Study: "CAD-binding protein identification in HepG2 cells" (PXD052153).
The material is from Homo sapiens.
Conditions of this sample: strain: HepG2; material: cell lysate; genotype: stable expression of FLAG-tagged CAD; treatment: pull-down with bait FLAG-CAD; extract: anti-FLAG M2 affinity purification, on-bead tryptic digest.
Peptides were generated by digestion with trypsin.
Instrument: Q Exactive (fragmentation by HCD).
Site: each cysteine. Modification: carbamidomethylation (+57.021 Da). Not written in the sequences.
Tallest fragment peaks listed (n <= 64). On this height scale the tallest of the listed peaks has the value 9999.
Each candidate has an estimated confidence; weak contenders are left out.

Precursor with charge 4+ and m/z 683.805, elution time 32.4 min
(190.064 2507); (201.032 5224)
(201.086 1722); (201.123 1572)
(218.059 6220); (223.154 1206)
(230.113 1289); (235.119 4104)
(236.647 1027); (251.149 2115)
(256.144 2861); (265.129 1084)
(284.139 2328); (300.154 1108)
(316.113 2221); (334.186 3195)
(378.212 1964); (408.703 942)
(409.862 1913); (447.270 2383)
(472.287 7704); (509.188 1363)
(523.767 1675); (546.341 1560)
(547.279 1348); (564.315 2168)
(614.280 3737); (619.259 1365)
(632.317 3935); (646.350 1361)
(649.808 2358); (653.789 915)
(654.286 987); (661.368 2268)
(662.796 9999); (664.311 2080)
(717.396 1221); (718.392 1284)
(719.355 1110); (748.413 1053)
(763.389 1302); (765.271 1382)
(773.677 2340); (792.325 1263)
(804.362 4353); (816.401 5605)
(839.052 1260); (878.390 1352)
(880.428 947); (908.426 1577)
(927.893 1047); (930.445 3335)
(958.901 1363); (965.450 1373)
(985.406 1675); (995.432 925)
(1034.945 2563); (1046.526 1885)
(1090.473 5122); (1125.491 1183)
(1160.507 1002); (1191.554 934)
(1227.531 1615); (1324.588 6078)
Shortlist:
  GCPVHLVDSCPWPHCNPSCPTVR [0.99]
Mods: only the fixed ones
Chemical formula: C115H174N36O34S4
Share of listed intensity explained: 68%
Taxon: Homo sapiens
Measured neutral mass: 2731.191 Da
Residues whose order the peaks leave open: G1-C2, P3-V4, H5-L6, P11-W12, P20-R23
Assignments: a2+ 190.06, TV internal 201.12, b2+ 218.06, HL-CO internal 223.15, PH internal 235.12, y4++ 236.65, HL internal 251.15, PW-CO internal 256.14, PW internal 284.14, PVH internal 334.19, y7++ 408.70, PVHL internal 447.27, y4+ 472.29, PHCN internal 509.19, PVHLV internal 546.34, y5+ 632.32, y11-H2O++ 653.79, y11-NH3++ 654.29, PVHLVD internal 661.37, y11++ 662.80, y6+ 719.36, b7+ 763.39, y19+++ 773.68, PWPHCN internal 792.33, y13++ 804.36, y7+ 816.40, y21+++ 839.05, y15++ 927.89, y8+ 930.45, b16++ 958.90, b9+ 965.45, y16++ 985.41, y17++ 1034.95, y9+ 1090.47, y10+ 1227.53, y11+ 1324.59